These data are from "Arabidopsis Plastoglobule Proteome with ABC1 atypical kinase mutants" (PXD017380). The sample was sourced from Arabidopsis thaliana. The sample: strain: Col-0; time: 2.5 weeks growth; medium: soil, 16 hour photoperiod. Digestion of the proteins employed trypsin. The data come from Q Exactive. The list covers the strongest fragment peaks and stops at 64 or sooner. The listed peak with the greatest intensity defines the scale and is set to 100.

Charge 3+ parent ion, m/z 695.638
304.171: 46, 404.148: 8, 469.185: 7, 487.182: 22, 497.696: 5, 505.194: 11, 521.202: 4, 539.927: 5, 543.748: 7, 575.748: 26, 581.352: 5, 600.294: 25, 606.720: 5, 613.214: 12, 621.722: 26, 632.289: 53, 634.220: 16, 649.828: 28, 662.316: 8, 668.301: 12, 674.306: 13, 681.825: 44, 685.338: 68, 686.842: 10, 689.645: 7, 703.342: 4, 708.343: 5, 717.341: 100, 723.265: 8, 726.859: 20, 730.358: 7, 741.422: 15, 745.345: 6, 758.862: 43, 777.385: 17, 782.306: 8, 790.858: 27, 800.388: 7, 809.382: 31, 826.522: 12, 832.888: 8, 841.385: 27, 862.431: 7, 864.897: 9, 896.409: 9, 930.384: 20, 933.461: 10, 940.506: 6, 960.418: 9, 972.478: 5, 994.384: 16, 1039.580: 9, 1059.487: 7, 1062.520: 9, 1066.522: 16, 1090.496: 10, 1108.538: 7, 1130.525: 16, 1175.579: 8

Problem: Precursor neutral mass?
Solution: 2083.892 Da, calculated as (m/z − 1.00728) × 3.

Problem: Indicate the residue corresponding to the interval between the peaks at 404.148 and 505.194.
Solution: The two peaks differ by 101.046; this matches threonine (T), residue mass 101.048.

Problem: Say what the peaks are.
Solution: 782.306 y6; 994.384 y8 +PD; 497.696 y8++; 575.748 y9++ +R; 632.289 y10++ +L; 681.825 y11++ +V; 717.341 y12++ +A; 790.858 y13++ +M[+15.9949]; 841.385 y14++ +T; 404.148 b3 +[-17.0265]-QYE; 505.194 b4 +T; 723.265 b6 +M[+15.9949]A; 930.384 y8-CH4SO; 543.748 y9-CH4SO++; 600.294 y10-CH4SO++; 649.828 y11-CH4SO++; 708.343 y12-H2O++; 758.862 y13-CH4SO++; 809.382 y14-CH4SO++; 487.182 b4-H2O; 634.220 b5-H2O; 674.306 precursor-CH4SO+++

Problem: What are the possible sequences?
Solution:
* [-17.0265]-QYETM[+15.9949]AVLRPDM[+15.9949]SEDER, probability 0.99

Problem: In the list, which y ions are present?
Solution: y6, y8, y9, y10, y11, y12, y13 and y14.

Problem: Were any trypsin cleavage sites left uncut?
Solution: There are none.

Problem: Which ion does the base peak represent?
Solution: The peak at m/z 717.341 belongs to y12++, i.e. the last 12 residues (AVLRPDMSEDER), charge 2+.

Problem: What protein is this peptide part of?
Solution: Small ribosomal subunit protein bS6c (RPS6, Q8VY91), residues 102 to 118 (not unique: other genes encoding it, 1).